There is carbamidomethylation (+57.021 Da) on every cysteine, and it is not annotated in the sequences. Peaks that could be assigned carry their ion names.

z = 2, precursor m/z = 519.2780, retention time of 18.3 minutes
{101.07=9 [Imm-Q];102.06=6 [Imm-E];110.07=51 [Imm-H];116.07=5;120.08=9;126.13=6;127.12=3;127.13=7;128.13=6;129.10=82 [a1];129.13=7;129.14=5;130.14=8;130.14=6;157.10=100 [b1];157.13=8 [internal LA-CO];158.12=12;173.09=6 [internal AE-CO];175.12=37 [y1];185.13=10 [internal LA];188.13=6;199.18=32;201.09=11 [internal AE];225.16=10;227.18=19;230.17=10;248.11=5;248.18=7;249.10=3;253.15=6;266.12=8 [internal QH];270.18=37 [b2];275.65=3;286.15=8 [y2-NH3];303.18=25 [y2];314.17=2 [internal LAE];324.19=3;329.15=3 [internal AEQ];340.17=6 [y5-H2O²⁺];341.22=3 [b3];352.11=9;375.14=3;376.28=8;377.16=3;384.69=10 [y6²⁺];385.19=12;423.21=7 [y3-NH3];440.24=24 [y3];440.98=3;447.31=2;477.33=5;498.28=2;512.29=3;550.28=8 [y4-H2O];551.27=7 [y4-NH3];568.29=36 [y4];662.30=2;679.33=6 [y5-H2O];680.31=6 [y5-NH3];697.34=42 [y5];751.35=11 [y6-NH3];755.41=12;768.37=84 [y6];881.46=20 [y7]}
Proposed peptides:
1. [Carbamyl]-LLAEQHQR (firm, 99%)
Molecular formula: C43H72N16O14; Cleavages seen: 7 of 7; Source protein: SWI/SNF-related matrix-associated actin-dependent regulator of chromatin subfamily A-like protein 1 (SMARCAL1, Q9NZC9); Taxon: Homo sapiens; Stretches of unproven order: none

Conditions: Organism(s): Homo sapiens. Recorded for this sample: strain: U1810; material: lung cancer cell line cells; time: 32 h after transfection; method: TMT-10plex, HiRIEF, Q Exactive. The proteins underwent trypsin digestion. Fragmentation = HCD.